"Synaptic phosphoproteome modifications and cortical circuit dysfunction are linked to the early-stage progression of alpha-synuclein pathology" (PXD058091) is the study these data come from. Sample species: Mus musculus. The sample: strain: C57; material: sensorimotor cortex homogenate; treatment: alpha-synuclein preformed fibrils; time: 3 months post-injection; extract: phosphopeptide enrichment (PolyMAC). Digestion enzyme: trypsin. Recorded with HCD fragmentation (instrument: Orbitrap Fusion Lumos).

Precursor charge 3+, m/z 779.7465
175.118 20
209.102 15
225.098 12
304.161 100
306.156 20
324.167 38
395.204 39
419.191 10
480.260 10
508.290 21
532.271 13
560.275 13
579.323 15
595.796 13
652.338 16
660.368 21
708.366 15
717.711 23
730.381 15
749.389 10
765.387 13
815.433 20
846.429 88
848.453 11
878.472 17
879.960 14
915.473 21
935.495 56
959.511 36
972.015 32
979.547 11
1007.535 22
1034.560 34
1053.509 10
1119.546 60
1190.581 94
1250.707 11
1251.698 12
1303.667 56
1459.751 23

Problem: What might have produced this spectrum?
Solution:
1. VSHALAEGLGVIAC[Carbamidomethyl]IGEKLDER	99%

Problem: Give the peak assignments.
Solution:
175.118: y1
209.102: internal HA
225.098: internal SH
304.161: y2
306.156: b3-18
324.167: b3
395.204: b4
419.191: y3
480.260: y8^2
508.290: b5
532.271: y4
560.275: y9^2
579.323: b6
595.796: y10^2
652.338: y11^2
660.368: y5
708.366: b7
717.711: y20^3
730.381: y13^2
765.387: b8
815.433: y15^2
846.429: y7
878.472: b9
879.960: y16^2
915.473: y17^2
935.495: b10
959.511: y8
972.015: y18^2
1007.535: y19^2
1034.560: b11
1119.546: y9
1190.581: y10
1303.667: y11
1459.751: y13